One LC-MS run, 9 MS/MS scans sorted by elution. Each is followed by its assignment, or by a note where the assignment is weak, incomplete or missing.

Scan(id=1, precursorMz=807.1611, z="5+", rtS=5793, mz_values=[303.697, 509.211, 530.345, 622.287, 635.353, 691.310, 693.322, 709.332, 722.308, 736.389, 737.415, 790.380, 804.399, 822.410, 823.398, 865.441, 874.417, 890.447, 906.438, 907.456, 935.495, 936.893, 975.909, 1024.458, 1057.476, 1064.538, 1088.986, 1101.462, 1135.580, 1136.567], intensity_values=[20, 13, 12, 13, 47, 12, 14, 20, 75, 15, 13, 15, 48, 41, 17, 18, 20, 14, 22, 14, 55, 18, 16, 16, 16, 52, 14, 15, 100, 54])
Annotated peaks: y4 530.345; y7 890.447; y18++ 1088.986; b5 509.211; b6 622.287; b7 709.332; b8 822.410; b9 935.495; b10 1064.538; b11 1135.580; b19++ 1057.476; b7-H2O 691.310; b8-H2O 804.399
Candidate sequences:
1. AANDHLSILEAWSDNDTPYLHDDGDNM[Oxidation]INMDNKLR as its M+2 isotope [0.35]
2. AANDHLSILEAWSDN[Deamidated]DTPYLHDDGDNMINM[Oxidation]DNKLR as its M+1 isotope [0.30]
3. AANDHLSILEAWSDNDTPYLHDDGDNMINM[Oxidation]DNKLR as its M+2 isotope [0.15]
4. AANDHLSILEAWSDNDTPYLHDDGDN[Deamidated]MINM[Oxidation]DNKLR as its M+1 isotope [0.05]

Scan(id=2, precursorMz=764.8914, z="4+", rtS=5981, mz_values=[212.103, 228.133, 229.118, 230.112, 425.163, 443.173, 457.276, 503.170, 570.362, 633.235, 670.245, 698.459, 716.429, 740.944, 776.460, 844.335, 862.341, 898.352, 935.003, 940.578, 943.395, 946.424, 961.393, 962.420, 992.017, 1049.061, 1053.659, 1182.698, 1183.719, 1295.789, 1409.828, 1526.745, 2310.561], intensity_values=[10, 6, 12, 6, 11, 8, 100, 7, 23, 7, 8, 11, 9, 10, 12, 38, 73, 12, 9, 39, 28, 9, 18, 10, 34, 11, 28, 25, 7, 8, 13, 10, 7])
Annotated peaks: y4 457.276; y5 570.362; y6 698.459; y8 940.578; y9 1053.659; y10 1182.698; y11 1295.789; y12 1409.828; y13++ 740.944; y14++ 776.460; y18++ 992.017; b2 230.112; b8 862.341; b9 961.393; b2-H2O 212.103; b4-NH3 443.173; b8-H2O 844.335; b9-H2O 943.395; int NL 228.133; int ID 229.118
Candidate sequences:
1. QTTEADTDVIDDSNAANLQ[Deamidated]ILEKLPNVK [0.95]
Formula: C129H214N34O51
Calculated monoisotopic mass: 3055.5197 Da

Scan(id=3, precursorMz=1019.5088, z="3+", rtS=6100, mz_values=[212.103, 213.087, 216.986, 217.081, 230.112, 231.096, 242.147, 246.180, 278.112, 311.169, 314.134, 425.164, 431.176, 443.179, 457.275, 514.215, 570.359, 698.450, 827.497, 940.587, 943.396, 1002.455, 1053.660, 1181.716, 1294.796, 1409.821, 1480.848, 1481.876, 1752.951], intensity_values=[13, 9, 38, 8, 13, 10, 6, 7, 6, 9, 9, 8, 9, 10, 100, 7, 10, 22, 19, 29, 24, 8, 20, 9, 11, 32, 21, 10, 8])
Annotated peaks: y2 246.180; y4 457.275; y5 570.359; y6 698.450; y7 827.497; y8 940.587; y9 1053.660; y10 1181.716; y11 1294.796; y12 1409.821; y13 1480.848; y16 1752.951; b2 230.112; b2-H2O 212.103; b2-NH3 213.087; b3-NH3 314.134; b4-NH3 443.179; b5-NH3 514.215; b9-H2O 943.396; int DT 217.081; int TE 231.096; int LQ 242.147; int PNV 311.169; int DTDV 431.176
Candidate sequences:
1. QTTEADTDVIDDSNAAN[Deamidated]LQILEKLPNVK [0.85]
Formula: C129H214N34O51
Calculated monoisotopic mass: 3055.5197 Da

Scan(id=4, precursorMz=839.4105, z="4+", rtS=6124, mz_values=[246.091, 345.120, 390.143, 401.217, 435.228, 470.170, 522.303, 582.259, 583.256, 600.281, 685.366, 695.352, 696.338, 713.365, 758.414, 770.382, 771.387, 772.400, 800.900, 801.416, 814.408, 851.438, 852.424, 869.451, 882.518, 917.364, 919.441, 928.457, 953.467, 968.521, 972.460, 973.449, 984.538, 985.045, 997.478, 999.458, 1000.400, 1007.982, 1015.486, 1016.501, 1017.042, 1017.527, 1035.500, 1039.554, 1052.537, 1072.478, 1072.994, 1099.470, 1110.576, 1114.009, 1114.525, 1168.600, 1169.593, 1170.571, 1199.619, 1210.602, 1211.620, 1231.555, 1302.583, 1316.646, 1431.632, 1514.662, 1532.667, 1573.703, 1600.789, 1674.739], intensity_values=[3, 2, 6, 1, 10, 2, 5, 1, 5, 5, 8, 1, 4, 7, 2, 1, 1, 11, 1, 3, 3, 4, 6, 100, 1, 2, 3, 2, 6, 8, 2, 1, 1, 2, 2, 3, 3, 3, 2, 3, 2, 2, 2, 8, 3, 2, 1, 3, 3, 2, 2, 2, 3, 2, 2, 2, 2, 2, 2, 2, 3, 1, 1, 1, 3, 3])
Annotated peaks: y4 522.303; y5 685.366; y6 772.400; y7 869.451; y7++ 435.228; y8 968.521; y9 1039.554; y21++ 1170.571; b4 390.143; b6 600.281; b7 713.365; b8 814.408; b9 928.457; b10 1015.486; b18++ 972.460; b19++ 1007.982; y7-H2O 851.438; y7-NH3 852.424; b5-NH3 470.170; b6-NH3 583.256; b7-H2O 695.352; b7-NH3 696.338; b10-H2O 997.478; b12-NH3 1210.602; b19-NH3++ 999.458; b21-H2O++ 1114.009; b21-NH3++ 1114.525; int MN 246.091; int PSYSF 582.259
Candidate sequences:
1. SGMNPLITNSLVN[Deamidated]RTDDNAETAAVPSYSFIR [0.35]
2. SGMNPLITNSLVNRTDDN[Deamidated]AETAAVPSYSFIR [0.35]
3. SGMNPLITNSLVNR[Deamidated]TDDNAETAAVPSYSFIR [0.25]
The peaks do not settle the modification site.

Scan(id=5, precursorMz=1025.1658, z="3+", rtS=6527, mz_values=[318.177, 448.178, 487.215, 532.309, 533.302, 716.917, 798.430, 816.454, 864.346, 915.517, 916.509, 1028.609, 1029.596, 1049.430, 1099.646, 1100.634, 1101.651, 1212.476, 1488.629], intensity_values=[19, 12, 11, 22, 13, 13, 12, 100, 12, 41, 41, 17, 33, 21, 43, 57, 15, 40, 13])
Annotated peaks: y3 318.177; y5 532.309; y8 816.454; y9 915.517; y10 1028.609; y11 1099.646; b4 448.178; b9 1049.430; b10 1212.476; b12 1488.629
Candidate sequences:
1. FANDKN[Deamidated]GDWYYLNSDGIALVGVQTINGK [0.75]
2. FAN[Deamidated]DKNGDWYYLNSDGIALVGVQTINGK [0.05]
The peaks do not settle the modification site.

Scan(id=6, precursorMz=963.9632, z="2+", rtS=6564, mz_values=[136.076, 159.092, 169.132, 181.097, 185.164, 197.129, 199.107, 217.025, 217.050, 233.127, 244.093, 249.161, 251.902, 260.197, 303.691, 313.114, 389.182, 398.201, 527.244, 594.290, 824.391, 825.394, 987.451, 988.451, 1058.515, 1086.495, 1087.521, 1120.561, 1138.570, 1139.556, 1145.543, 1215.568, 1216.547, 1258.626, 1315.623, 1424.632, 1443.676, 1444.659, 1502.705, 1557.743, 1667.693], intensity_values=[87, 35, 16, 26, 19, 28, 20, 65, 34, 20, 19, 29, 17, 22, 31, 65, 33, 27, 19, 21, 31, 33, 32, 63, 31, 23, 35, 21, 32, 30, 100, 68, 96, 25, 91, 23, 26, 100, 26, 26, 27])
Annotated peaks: nothing assigned
Candidate sequences: unassigned

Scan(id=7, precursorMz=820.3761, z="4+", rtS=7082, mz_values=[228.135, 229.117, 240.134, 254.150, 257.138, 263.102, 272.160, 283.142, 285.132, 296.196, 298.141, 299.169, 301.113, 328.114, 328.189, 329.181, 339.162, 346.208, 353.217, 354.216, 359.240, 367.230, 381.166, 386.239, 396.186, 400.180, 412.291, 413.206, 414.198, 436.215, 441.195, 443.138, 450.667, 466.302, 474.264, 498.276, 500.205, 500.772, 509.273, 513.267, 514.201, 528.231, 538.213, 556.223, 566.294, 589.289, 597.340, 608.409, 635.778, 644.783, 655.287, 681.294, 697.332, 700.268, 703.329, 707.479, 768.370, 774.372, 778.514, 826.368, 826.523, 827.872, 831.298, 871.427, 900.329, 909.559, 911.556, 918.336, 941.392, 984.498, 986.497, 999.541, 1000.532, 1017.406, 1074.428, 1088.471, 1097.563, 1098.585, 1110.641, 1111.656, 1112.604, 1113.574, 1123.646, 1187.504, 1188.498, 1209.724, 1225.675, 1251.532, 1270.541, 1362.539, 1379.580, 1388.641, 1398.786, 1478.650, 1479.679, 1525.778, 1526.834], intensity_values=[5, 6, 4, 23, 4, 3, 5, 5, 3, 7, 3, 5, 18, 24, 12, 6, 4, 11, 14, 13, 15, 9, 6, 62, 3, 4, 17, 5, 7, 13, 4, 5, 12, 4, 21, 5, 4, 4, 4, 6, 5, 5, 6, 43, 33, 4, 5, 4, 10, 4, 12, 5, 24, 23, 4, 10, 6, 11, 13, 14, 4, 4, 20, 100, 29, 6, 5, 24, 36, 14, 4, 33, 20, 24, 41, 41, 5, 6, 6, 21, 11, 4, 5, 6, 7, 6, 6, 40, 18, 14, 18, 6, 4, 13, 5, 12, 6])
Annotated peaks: y3 346.208; y4 509.273; y5 566.294; y6 697.332; y7 826.368; y8 941.392; y9 1088.471; y10 1251.532; y11 1379.580; y12 1478.650; b2 285.132; b4 514.201; b6 700.268; b7 831.298; b8 918.336; b9 1017.406; b10 1074.428; b11 1187.504; b12++ 644.783; y3-NH3 329.181; y11-H2O++ 681.294; b3-H2O 381.166; b8-H2O 900.329; b8-H2O++ 450.667; b9-H2O++ 500.205; b12-H2O 1270.541; b12-H2O++ 635.778; b16-H2O++ 827.872; a2 257.138; int GLT-H2O 254.150; int GLT 272.160; int DGQ 301.113; int DGQV 400.180; int IDGQ 414.198; b11 M+1 1188.498
Candidate sequences:
1. HFNN[Deamidated]GEMSVGLTVIDGQVQYFDEMGYQAK [0.95]
2. HFN[Deamidated]NGEMSVGLTVIDGQVQYFDEMGYQAK [0.05]
The peaks do not settle the modification site.
Formula: C144H212N36O48S2
Calculated monoisotopic mass: 3277.4696 Da

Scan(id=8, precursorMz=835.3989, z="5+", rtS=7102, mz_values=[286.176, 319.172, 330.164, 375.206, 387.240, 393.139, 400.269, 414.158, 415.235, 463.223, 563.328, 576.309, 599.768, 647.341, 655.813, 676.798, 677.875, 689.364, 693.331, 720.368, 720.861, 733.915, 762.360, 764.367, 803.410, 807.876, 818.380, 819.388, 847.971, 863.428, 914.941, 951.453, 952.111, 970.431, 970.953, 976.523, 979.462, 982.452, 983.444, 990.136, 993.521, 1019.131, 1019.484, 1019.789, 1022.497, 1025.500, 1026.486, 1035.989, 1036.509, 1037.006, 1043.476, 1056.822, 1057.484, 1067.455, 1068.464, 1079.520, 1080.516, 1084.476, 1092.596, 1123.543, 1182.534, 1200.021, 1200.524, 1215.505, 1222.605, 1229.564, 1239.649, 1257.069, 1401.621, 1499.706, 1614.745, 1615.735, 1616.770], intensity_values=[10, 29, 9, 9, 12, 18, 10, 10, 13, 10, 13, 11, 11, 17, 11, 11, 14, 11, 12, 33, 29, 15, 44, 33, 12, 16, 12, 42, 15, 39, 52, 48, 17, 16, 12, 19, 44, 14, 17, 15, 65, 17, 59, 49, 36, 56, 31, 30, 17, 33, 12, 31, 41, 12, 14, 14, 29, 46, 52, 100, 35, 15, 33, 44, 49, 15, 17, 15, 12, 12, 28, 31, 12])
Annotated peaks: y3 400.269; y4 563.328; y5++ 375.206; y7 951.453; y8 1022.497; y9 1123.543; y10 1222.605; y12 1499.706; y13 1614.745; y13++ 807.876; y15++ 914.941; y16++ 979.462; y18++ 1079.520; b11++ 655.813; b13++ 762.360; y16-NH3++ 970.953; int SLE 330.164; int NDY 393.139; int PHNQIV 689.364
Candidate sequences:
1. LNNDYTPHNQIVNFENTSLETIDNYVTADSWYRPK as its M+1 isotope [0.80]
2. LNNDYTPHNQIVNFEN[Deamidated]TSLETIDNYVTADSWYRPK [0.05]
The 1 Da shift has two readings: isotope or deamidation.

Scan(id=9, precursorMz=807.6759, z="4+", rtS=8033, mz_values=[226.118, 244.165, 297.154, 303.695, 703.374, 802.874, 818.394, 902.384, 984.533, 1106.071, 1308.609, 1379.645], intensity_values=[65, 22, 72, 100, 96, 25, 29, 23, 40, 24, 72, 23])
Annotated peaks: y2 244.165; y6 703.374; y11 1308.609; y12 1379.645; y14++ 802.874; b9 984.533; int PQ 226.118; int PQA 297.154
Candidate sequences:
1. DLKDLSIAQLATLAGIPQAPTQ[Deamidated]YDPYAQPK [0.55]

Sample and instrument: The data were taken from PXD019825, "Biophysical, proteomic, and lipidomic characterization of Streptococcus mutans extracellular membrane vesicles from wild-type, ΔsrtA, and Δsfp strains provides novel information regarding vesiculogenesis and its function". Source species: Streptococcus mutans serotype C. Streptococcus mutans wild type and deletion mutants of sortase A and the 4'-phosphopantetheinyl transferase Sfp were compared. These runs are the proteomes of cytoplasmic membrane preparations from each strain. The design tests how the gene deletions change the membrane proteome. The sample: material: cytoplasmic membrane; medium: Terleckyj defined medium; genotype: srtA deletion. Digestion protease: trypsin. Instrument | Q Exactive HF.